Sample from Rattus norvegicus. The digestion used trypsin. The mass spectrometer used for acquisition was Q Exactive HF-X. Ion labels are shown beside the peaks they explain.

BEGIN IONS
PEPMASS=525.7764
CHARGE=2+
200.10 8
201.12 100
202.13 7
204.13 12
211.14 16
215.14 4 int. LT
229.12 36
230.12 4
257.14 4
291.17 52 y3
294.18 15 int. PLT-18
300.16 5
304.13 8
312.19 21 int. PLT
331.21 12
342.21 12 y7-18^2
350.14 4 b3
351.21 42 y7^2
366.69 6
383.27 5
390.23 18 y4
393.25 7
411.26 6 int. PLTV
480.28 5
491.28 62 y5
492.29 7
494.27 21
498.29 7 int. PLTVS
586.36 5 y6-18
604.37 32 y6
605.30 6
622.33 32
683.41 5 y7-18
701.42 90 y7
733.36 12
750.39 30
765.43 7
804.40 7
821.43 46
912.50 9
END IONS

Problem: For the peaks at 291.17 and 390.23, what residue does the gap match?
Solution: Subtraction gives 99.06, which matches the residue mass of valine (V) (99.07).

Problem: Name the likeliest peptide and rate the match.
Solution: EGYPLTVSGK
P(correct): 99%
Competing matches: -